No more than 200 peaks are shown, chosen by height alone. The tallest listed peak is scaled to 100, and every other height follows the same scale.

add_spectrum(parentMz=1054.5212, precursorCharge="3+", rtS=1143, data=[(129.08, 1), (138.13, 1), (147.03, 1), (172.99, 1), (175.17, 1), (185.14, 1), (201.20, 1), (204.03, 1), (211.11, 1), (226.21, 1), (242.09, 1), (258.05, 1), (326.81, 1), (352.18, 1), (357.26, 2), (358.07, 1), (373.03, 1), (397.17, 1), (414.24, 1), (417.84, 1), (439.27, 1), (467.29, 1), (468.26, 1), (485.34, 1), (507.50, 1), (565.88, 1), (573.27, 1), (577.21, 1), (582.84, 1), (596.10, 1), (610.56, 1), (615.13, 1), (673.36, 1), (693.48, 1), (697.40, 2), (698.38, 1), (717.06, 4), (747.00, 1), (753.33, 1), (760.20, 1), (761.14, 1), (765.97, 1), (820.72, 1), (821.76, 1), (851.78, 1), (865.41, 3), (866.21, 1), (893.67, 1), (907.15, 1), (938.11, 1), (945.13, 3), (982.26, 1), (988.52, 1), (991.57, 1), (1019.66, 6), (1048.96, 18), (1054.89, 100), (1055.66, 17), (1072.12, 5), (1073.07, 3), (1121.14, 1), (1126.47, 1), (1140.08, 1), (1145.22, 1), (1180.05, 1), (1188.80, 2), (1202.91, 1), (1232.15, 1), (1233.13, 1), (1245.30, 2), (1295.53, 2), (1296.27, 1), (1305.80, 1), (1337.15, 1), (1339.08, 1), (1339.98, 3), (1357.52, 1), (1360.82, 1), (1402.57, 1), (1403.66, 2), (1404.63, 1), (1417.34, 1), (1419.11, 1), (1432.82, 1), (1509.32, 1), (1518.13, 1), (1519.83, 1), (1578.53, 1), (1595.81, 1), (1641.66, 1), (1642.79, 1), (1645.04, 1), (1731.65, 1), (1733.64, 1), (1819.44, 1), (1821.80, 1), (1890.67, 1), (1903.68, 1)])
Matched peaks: 147.03 y1, 357.26 y3, 485.34 y4, 697.40 y6, 1019.66 y9, 1432.82 y13, 717.06 y13^2, 1519.83 y14, 938.11 y17^2, 1295.53 y23^2, 945.13 y25^3, 201.20 b2, 573.27 b5, 1402.57 b12, 753.33 b13^2, 865.41 b15^2, 1072.12 b19^2, 1339.08 b24^2, 129.08 y1-H2O, 467.29 y4-H2O, 468.26 y4-NH3, 1048.96 parent-H2O^3, 358.07 y3 isotope, 698.38 y6 isotope
Proposed peptide: SLENETLNKEEDCHSPTSKPPKPDQPLK - 0.90
Error: +2.2 ppm
Share of listed intensity explained: 25%
Cleavages seen: 13 of 27
Protein match: Eukaryotic translation initiation factor 4B (Eif4b, Q8BGD9)
Residues: 445-472
Taxon: Mus musculus
Precursor neutral mass: 3160.542 Da
Stretches of unproven order: S1-L2, N4-E5, T6-E11, P16-K19, P20-K22, P23-D24, P26-L27

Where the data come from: This one is from Mus musculus. The proteins had been digested by trypsin. Spectra were acquired by HCD fragmentation; the instrument was Orbitrap Fusion. The fragment scans are low resolution (about ±0.5 m/z).